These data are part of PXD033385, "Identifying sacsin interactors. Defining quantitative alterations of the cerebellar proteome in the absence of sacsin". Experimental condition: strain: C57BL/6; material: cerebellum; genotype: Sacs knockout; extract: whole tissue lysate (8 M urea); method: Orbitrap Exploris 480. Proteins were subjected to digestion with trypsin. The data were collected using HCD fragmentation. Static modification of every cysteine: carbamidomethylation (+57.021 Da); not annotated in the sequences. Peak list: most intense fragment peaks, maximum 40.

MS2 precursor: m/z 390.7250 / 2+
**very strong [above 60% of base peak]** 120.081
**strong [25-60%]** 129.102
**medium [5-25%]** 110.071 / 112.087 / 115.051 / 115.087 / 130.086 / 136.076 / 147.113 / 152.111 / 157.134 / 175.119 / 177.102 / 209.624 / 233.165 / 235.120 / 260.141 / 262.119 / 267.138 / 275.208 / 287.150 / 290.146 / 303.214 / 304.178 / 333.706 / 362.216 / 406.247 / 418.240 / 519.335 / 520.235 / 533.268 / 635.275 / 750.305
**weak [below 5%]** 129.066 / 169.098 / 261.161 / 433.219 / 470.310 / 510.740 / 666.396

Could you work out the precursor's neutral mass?
Take the m/z, subtract 1.00728, multiply what remains by 2, and you get 779.435 Da.

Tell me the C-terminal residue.
K = lysine.

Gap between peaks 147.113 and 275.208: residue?
Observed 128.095, residue mass 128.095, matched to lysine (K).

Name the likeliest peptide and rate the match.
GGFLMKK
Chance of being right: 0.99

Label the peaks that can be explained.
- 115.051: b2
- 120.081: immonium F
- 129.102: y1-H2O
- 130.086: y1-NH3
- 147.113: y1
- 233.165: int(FL-CO)
- 260.141: int(MK)
- 261.161: int(FL)
- 262.119: b3
- 275.208: y2
- 333.706: y5(2+)
- 362.216: y6(2+)
- 406.247: y3
- 519.335: y4
- 666.396: y5

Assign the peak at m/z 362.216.
m/z 362.216 is labelled y6(2+), which refers to the last 6 residues (GFLMKK), charge 2+.

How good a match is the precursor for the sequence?
By calculation the m/z is 390.7255, which means an error of -1.2 ppm.

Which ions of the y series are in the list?
y1, y2, y3, y4, y5 and y6.

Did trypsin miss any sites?
Uncut after K6; total 1.